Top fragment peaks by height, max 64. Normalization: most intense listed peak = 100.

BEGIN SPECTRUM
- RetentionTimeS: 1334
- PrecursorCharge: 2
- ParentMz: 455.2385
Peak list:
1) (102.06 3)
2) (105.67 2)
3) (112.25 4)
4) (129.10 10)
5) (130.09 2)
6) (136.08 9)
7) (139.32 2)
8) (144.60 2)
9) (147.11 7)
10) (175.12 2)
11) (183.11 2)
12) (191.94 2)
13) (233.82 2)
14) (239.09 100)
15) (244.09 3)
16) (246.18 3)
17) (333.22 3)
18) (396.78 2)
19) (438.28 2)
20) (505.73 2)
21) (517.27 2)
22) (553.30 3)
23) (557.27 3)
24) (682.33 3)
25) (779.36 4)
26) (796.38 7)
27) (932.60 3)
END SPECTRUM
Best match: INEGYSVK (near certain, 99%)
Elemental formula: C40H64N10O14 | Calculated monoisotopic mass: 908.4603 Da | Precursor error: +2.3 ppm | Share of listed intensity explained: 29% | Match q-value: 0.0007 | Protein match: Oxidoreductase, FAD-dependent (TPE_2253, S5ZQ10)
Fragment ions:
147.11 → y1
246.18 → y2
333.22 → y3
553.30 → y5
682.33 → y6
796.38 → y7
129.10 → y1-H2O
130.09 → y1-NH3
779.36 → y7-NH3
102.06 → immonium E
136.08 → immonium Y

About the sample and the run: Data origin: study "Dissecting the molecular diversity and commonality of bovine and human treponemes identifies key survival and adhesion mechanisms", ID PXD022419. Recorded for this sample: organism: Treponema pedis; material: cell pellet. Cleavage enzyme: trypsin. The instrument used was Q Exactive.